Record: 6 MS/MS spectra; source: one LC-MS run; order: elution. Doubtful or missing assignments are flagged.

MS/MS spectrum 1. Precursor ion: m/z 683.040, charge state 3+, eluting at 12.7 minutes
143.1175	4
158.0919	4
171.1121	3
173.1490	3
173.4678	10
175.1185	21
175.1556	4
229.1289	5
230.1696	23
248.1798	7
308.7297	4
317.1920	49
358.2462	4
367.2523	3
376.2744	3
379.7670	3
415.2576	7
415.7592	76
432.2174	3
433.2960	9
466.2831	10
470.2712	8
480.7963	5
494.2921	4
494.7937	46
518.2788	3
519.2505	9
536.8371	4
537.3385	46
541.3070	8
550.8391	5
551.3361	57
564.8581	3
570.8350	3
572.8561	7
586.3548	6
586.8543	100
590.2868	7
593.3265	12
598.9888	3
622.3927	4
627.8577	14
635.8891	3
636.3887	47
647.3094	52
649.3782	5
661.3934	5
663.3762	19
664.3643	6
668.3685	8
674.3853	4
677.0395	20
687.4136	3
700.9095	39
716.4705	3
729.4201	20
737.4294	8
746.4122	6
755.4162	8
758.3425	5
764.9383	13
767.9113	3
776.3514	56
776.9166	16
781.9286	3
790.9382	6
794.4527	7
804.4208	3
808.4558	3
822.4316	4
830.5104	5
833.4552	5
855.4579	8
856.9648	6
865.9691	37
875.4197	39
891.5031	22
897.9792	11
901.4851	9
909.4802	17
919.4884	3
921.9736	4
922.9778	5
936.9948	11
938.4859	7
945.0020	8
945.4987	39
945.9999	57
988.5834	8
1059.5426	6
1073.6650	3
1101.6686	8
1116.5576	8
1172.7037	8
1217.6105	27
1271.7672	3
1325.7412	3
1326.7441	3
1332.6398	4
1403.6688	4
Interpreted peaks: none
Putative peptide: no reliable match

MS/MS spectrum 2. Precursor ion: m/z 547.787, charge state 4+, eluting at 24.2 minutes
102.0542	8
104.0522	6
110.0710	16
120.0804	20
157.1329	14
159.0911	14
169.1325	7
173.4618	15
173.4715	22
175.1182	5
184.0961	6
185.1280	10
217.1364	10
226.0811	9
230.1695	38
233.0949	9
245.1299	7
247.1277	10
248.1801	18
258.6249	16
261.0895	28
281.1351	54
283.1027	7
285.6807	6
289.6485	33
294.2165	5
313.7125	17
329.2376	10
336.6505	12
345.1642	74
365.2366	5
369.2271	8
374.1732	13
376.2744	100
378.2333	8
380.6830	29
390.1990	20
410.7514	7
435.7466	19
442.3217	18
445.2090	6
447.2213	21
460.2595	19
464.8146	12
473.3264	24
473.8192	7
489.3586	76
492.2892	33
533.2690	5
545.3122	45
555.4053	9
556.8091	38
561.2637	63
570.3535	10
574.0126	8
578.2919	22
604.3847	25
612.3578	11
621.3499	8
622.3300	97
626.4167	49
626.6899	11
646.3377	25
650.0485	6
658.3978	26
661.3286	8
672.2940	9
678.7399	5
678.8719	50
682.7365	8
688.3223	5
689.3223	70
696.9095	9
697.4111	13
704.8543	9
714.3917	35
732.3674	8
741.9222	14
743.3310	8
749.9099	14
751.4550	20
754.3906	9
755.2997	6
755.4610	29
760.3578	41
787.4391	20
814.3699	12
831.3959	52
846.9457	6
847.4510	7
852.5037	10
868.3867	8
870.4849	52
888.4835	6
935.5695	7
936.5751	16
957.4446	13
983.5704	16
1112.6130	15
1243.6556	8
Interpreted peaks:
* 376.2744 = y1
* 489.3586 = y2
* 626.4167 = y3
* 313.7125 = y3++
* 755.4610 = y4
* 378.2333 = y4++
* 870.4849 = y5
* 435.7466 = y5++
* 983.5704 = y6
* 492.2892 = y6++
* 1112.6130 = y7
* 556.8091 = y7++
* 1243.6556 = y8
* 622.3300 = y8++
* 678.8719 = y9++
* 714.3917 = y10++
* 749.9099 = y11++
* 390.1990 = b1
* 447.2213 = b2
* 561.2637 = b3
* 689.3223 = b4
* 760.3578 = b5
* 831.3959 = b6
* 369.2271 = y4-H2O++
* 672.2940 = b4-NH3
* 743.3310 = b5-NH3
* 814.3699 = b6-NH3
* 533.2690 = a3
* 661.3286 = a4
* 732.3674 = a5
* 157.1329 = int AI-CO
* 185.1280 = int AI
* 217.1364 = int IM-CO
* 233.0949 = int ME-CO
* 245.1299 = int IM
* 261.0895 = int ME
* 374.1732 = int IME
* 445.2090 = int AIME
* 102.0542 = imm. E
* 104.0522 = imm. M
* 110.0710 = imm. H
* 230.1695 = whole tag
Putative peptide: (tmt)-C(cam)GNQAAIMEIDEHLK(tmt) via the M+1 peak
Posterior probability: 0.99

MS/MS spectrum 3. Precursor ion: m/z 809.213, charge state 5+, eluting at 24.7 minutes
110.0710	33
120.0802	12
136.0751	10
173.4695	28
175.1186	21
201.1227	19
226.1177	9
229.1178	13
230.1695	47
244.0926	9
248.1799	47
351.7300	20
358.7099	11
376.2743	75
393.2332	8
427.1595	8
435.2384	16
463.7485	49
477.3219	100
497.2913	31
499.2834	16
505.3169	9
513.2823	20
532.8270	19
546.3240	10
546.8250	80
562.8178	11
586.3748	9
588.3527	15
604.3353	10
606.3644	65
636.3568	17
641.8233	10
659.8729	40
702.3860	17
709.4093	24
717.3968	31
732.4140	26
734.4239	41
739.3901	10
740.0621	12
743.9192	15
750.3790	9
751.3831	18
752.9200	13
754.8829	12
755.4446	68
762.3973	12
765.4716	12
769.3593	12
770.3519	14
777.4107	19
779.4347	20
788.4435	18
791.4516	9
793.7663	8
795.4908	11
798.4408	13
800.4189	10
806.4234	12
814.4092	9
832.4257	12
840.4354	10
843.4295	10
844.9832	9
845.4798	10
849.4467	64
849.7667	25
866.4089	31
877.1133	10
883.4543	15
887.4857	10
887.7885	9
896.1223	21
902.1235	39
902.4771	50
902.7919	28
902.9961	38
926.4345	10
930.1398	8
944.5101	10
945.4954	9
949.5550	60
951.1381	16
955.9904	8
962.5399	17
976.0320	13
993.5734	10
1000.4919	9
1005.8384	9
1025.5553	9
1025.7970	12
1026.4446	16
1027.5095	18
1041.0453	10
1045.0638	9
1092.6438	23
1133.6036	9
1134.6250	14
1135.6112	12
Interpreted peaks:
* 376.2743 = y1
* 477.3219 = y2
* 606.3644 = y3
* 734.4239 = y4
* 849.4467 = y5
* 962.5399 = y6
* 351.7300 = b2++
* 993.5734 = b4
* 497.2913 = b4++
* 1092.6438 = b5
* 546.8250 = b5++
* 659.8729 = b7++
* 709.4093 = b8++
* 752.9200 = b9++
* 788.4435 = b10++
* 844.9832 = b11++
* 976.0320 = b13++
* 739.3901 = b15+++
* 777.4107 = b16+++
* 806.4234 = b17+++
* 902.1235 = b20+++
* 951.1381 = b21+++
* 588.3527 = y3-H2O
* 717.3968 = y4-NH3
* 358.7099 = y4-H2O++
* 832.4257 = y5-NH3
* 743.9192 = b9-H2O++
* 779.4347 = b10-H2O++
* 201.1227 = int EV-CO
* 229.1178 = int EV
* 244.0926 = int DQ
* 110.0710 = imm. H
* 120.0802 = imm. F
* 136.0751 = imm. Y
* 230.1695 = whole tag
* 845.4798 = b11++ M+1
Putative peptide: (tmt)-K(tmt)DQYVPEVSALDFHQNSETGM(ox)LDIDQETK(tmt) via the M+1 peak
Posterior probability: 0.95

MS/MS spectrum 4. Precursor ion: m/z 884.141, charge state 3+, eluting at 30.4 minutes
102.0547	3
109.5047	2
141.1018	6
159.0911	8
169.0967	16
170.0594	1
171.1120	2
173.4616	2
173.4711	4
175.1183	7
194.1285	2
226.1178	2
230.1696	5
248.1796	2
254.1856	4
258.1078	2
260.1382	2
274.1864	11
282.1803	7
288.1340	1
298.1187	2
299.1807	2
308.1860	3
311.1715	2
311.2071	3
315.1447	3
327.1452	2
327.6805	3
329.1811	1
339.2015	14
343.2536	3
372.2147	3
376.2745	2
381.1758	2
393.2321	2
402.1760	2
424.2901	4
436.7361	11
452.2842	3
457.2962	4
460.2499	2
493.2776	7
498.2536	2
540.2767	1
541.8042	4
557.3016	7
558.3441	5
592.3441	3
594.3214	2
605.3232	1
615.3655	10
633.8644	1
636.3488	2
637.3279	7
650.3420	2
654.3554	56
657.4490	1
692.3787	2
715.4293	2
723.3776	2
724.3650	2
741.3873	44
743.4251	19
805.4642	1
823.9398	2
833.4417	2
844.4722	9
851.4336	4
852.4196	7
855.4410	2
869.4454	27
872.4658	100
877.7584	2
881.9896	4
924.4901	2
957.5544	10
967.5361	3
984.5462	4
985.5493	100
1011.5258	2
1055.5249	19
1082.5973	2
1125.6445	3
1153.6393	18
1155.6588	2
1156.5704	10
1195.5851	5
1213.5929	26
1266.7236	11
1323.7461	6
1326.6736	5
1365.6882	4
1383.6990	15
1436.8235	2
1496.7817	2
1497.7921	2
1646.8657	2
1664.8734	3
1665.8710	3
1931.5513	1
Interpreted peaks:
* 175.1183 = y1
* 274.1864 = y2
* 460.2499 = y4
* 557.3016 = y5
* 654.3554 = y6
* 327.6805 = y6++
* 741.3873 = y7
* 869.4454 = y8
* 1055.5249 = y9
* 1156.5704 = y10
* 1213.5929 = y11
* 1326.6736 = y12
* 1383.6990 = y13
* 1496.7817 = y14
* 1664.8734 = y16
* 343.2536 = b1
* 457.2962 = b2
* 558.3441 = b3
* 615.3655 = b4
* 743.4251 = b5
* 872.4658 = b6
* 985.5493 = b7
* 1082.5973 = b8
* 1153.6393 = b9
* 1266.7236 = b10
* 1323.7461 = b11
* 1436.8235 = b12
* 540.2767 = y5-NH3
* 636.3488 = y6-H2O
* 637.3279 = y6-NH3
* 723.3776 = y7-H2O
* 724.3650 = y7-NH3
* 851.4336 = y8-H2O
* 852.4196 = y8-NH3
* 1195.5851 = y11-H2O
* 1365.6882 = y13-H2O
* 1646.8657 = y16-H2O
* 823.9398 = y16-H2O++
* 855.4410 = b6-NH3
* 967.5361 = b7-H2O
* 715.4293 = a5
* 844.4722 = a6
* 957.5544 = a7
* 1125.6445 = a9
* 141.1018 = int PA-CO
* 169.0967 = int PA
* 171.1120 = int IG
* 258.1078 = int QE
* 260.1382 = int TW-CO
* 282.1803 = int IPA
* 288.1340 = int TW
* 315.1447 = int WQ
* 329.1811 = int GLGT
* 339.2015 = int PAIG
* 381.1758 = int PPGE
* 402.1760 = int WQS
* 452.2842 = int PAIGL
* 102.0547 = imm. E
* 159.0911 = imm. W
* 230.1696 = whole tag
* 1497.7921 = y14 M+1
* 1665.8710 = y16 M+1
Putative peptide: (tmt)-LNTGQEIPAIGLGTWQSPPGEVR via the M+1 peak
Posterior probability: 0.99

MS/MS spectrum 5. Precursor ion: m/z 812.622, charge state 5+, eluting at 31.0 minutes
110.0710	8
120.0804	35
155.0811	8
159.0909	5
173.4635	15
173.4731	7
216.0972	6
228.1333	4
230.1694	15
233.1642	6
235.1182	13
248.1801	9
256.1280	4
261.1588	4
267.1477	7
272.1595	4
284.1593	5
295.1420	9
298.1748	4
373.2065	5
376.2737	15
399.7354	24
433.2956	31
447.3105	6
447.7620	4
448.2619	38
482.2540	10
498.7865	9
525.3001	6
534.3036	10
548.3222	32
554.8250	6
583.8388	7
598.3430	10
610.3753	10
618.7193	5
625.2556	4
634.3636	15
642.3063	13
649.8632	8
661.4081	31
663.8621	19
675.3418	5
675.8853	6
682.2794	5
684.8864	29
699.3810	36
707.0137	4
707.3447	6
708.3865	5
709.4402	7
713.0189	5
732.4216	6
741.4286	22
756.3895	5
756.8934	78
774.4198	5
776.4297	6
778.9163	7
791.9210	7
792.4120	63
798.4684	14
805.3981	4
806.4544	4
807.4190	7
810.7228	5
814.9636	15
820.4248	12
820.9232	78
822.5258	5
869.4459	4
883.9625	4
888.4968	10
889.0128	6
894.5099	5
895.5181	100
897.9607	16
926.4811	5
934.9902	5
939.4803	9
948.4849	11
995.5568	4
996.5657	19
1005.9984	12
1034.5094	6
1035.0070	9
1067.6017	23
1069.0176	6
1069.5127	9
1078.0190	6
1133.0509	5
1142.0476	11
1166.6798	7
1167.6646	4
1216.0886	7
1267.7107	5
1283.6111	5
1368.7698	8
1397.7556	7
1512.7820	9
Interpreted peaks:
* 376.2737 = y1
* 433.2956 = y2
* 548.3222 = y3
* 661.4081 = y4
* 798.4684 = y5
* 399.7354 = y5++
* 895.5181 = y6
* 448.2619 = y6++
* 996.5657 = y7
* 498.7865 = y7++
* 1067.6017 = y8
* 534.3036 = y8++
* 1166.6798 = y9
* 583.8388 = y9++
* 1267.7107 = y10
* 634.3636 = y10++
* 1368.7698 = y11
* 684.8864 = y11++
* 741.4286 = y12++
* 814.9636 = y13++
* 888.4968 = y14++
* 482.2540 = b2
* 995.5568 = b6
* 554.8250 = b7++
* 598.3430 = b8++
* 663.8621 = b9++
* 1397.7556 = b10
* 699.3810 = b10++
* 1512.7820 = b11
* 756.8934 = b11++
* 792.4120 = b12++
* 820.9232 = b13++
* 869.4459 = b14++
* 897.9607 = b15++
* 948.4849 = b16++
* 525.3001 = y8-H2O++
* 675.8853 = y11-H2O++
* 732.4216 = y12-H2O++
* 806.4544 = y13-NH3++
* 939.4803 = b16-H2O++
* 1069.0176 = b19-NH3++
* 1133.0509 = b20-NH3++
* 155.0811 = int GP
* 216.0972 = int TN
* 233.1642 = int FL-CO
* 235.1182 = int PH
* 256.1280 = int PGT
* 261.1588 = int FL
* 267.1477 = int FF-CO
* 272.1595 = int TVA
* 295.1420 = int FF
* 373.2065 = int TTVA
* 110.0710 = imm. H
* 120.0804 = imm. F
* 230.1694 = whole tag
* 1069.5127 = b19-NH3++ M+1
Putative peptide: (tmt)-HDRPFLLSMAN(deam)AGPGTNGSQFFITTVATPHLDGK(tmt) via the M+2 peak
Posterior probability: 0.90

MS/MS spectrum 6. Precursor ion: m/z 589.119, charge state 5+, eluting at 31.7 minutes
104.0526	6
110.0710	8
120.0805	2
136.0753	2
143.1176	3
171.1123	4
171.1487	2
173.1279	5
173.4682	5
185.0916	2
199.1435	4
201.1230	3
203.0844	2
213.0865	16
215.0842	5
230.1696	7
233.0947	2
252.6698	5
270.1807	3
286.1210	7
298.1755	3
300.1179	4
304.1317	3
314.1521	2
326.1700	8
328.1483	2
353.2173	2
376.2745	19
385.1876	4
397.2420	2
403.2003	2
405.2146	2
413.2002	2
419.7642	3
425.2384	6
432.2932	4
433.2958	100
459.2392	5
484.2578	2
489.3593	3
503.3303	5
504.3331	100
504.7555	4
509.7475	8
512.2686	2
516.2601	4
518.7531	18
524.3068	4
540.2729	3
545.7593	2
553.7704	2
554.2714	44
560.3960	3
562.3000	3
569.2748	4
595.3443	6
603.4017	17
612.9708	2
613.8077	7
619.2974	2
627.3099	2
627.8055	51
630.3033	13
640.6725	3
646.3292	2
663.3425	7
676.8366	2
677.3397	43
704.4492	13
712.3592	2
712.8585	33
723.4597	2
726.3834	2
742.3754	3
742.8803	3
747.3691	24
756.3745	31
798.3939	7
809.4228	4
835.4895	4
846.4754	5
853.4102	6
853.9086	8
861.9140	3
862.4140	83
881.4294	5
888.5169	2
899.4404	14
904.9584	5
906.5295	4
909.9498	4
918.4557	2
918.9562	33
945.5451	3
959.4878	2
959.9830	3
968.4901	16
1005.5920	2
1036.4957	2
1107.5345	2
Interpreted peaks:
* 376.2745 = y1
* 433.2958 = y2
* 504.3331 = y3
* 252.6698 = y3++
* 603.4017 = y4
* 704.4492 = y5
* 835.4895 = y6
* 906.5295 = y7
* 1005.5920 = y8
* 459.2392 = b2
* 516.2601 = b3
* 630.3033 = b4
* 798.3939 = b6
* 899.4404 = b7
* 1036.4957 = b8
* 518.7531 = b8++
* 1107.5345 = b9
* 554.2714 = b9++
* 627.8055 = b10++
* 677.3397 = b11++
* 712.8585 = b12++
* 756.3745 = b13++
* 862.4140 = b15++
* 918.9562 = b16++
* 968.4901 = b17++
* 888.5169 = y7-H2O
* 881.4294 = b7-H2O
* 509.7475 = b8-H2O++
* 545.7593 = b9-NH3++
* 619.2974 = b10-NH3++
* 747.3691 = b13-H2O++
* 853.4102 = b15-H2O++
* 853.9086 = b15-NH3++
* 909.9498 = b16-H2O++
* 959.4878 = b17-H2O++
* 959.9830 = b17-NH3++
* 143.1176 = int VA-CO
* 171.1123 = int VA
* 171.1487 = int VV-CO
* 173.1279 = int TV-CO
* 185.0916 = int SP
* 199.1435 = int VV
* 201.1230 = int TV
* 203.0844 = int AM
* 213.0865 = int PD
* 215.0842 = int MT-H2O
* 233.0947 = int MT
* 270.1807 = int VVA
* 286.1210 = int AMT-H2O
* 300.1179 = int SPD
* 304.1317 = int AMT
* 326.1700 = int PDI
* 403.2003 = int VAMT
* 405.2146 = int FVAS
* 413.2002 = int SPDI
* 425.2384 = int PDIV
* 524.3068 = int PDIVV
* 595.3443 = int PDIVVA
* 104.0526 = imm. M
* 110.0710 = imm. H
* 120.0805 = imm. F
* 230.1696 = whole tag
Putative peptide: (tmt)-NDGNPATHAFVASPDIVVAMTVAGK(tmt) via the M+1 peak
Posterior probability: 0.99

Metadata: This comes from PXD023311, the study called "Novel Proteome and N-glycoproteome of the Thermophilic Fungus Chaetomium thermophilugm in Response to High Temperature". Taxonomy: Thermochaetoides thermophila. Mycelium ground in liquid nitrogen, phenol extraction, trypsin digestion, TMT-10plex labelling, high-pH reversed-phase fractionation; HILIC glycopeptide enrichment with PNGase F deglycosylation; nanoLC-MS/MS data-dependent acquisition on Orbitrap. Sample conditions: strain: CGMCC 3.17990; material: mycelium; medium: CCM medium; time: 3 days growth; temperature: 30, 50 and 55 °C mixed in one TMT set; fraction: 11. The peptides come from proteins digested with trypsin. For these measurements the instrument was Q Exactive Plus and fragmentation was done by HCD.